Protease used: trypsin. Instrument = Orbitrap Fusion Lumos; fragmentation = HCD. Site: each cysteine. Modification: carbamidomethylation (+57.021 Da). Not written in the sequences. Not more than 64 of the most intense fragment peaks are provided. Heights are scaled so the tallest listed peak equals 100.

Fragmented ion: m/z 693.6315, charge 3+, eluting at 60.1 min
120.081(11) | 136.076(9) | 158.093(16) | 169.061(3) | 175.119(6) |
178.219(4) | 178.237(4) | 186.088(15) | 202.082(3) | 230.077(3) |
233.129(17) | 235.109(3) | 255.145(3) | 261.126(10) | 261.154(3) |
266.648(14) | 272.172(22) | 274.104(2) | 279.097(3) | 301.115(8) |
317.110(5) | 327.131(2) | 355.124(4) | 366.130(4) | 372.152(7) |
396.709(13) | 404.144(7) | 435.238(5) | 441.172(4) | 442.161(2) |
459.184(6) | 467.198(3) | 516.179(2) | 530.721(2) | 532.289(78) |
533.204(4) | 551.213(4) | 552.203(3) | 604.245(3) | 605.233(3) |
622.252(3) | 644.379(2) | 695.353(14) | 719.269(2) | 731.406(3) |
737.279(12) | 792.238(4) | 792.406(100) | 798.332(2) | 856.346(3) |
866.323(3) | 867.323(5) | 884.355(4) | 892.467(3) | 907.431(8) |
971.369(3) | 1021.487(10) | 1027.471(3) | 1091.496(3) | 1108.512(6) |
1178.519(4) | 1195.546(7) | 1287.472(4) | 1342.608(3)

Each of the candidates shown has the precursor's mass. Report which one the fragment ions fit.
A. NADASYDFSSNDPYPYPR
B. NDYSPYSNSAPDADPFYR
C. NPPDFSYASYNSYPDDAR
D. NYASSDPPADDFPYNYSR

A fits best.

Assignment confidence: confident, 99%
Explained peaks: F immonium = 120.081, Y immonium = 136.076, a2+ = 158.093, b2-NH3+ = 169.061, y1+ = 175.119, b2+ = 186.088, int SN = 202.082, int ND = 230.077, int PY-CO = 233.129, int FS = 235.109, y2-NH3+ = 255.145, int PY = 261.126, y4++ = 266.648, y2+ = 272.172, int DAS = 274.104, int YD = 279.097, b3+ = 301.115, int SND = 317.110, int NDP = 327.131, b4-NH3+ = 355.124, int SYD = 366.130, b4+ = 372.152, y6++ = 396.709, int SSND = 404.144, y3+ = 435.238, b5-H2O+ = 441.172, b5-NH3+ = 442.161, b5+ = 459.184, y4+ = 532.289, b6-H2O+ = 604.245, b6+ = 622.252, y5+ = 695.353, b7-H2O+ = 719.269, b7+ = 737.279, y6+ = 792.406, a8+ = 856.346, b8-H2O+ = 866.323, b8-NH3+ = 867.323, b8+ = 884.355, y7+ = 907.431, b9+ = 971.369, y8+ = 1021.487, y9-NH3+ = 1091.496, y9+ = 1108.512, y10-NH3+ = 1178.519, y10+ = 1195.546, b12+ = 1287.472, y11+ = 1342.608